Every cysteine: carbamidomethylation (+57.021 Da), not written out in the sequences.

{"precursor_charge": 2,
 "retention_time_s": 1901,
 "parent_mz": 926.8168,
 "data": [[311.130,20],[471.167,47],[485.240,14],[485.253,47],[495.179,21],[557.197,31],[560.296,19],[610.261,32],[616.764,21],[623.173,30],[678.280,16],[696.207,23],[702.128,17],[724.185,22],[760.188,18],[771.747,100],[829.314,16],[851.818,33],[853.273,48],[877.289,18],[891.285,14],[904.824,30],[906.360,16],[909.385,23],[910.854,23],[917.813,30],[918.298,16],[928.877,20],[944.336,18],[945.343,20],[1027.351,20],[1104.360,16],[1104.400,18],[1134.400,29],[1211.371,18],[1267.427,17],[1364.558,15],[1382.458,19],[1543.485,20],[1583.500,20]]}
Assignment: FYCDYCDTY[+79.9663]LTHD (98%)
Elemental formula: C78H102N17O30PS2
Explained intensity: 38%
Bonds covered: 8 of 12
From protein: U1 small nuclear ribonucleoprotein C (SNRPC, P09234)
Observed mass: 1851.619 Da
Cleavage: one end was not made by the enzyme
Peak labels:
ion	m/z
y4+	485.240
y6+	829.314
y7+	944.336
y8+	1104.360
y9+	1267.427
y10+	1382.458
y11++	771.747
y12++	853.273
b3+	471.167
b6-H2O+	891.285
precursor-H2O++	917.813
precursor-NH3++	918.298
y7+ iso1	945.343

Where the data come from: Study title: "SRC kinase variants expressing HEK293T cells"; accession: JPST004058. This one is from Homo sapiens. Peptides were generated by digestion with trypsin.